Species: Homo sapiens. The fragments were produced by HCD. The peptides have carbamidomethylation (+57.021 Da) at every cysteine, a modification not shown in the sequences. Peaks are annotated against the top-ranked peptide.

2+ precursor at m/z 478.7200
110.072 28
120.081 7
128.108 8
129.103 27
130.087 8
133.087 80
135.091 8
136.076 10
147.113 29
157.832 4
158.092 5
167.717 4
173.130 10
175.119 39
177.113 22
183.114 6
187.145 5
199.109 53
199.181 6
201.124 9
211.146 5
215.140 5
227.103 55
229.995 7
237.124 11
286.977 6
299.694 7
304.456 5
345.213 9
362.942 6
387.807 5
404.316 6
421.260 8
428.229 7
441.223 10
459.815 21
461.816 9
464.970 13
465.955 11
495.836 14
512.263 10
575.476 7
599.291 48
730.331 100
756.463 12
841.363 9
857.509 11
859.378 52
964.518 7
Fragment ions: 175.119 (y1 +R); 441.223 (y3 +HE); 512.263 (y4 +A); 599.291 (y5 +S); 730.331 (y6 +M); 859.378 (y7 +E); 227.103 (b2 +PE); 158.092 (y1-NH3); 841.363 (y7-H2O); 199.109 (a2); 110.072 (imm(H))
ID: PEMSAHER, 99%
Monoisotopic mass: 955.4182 Da
Share of listed intensity explained: 48%
Source protein: Dynactin subunit 1 (DCTN1, Q14203)
Precursor neutral mass: 955.425 Da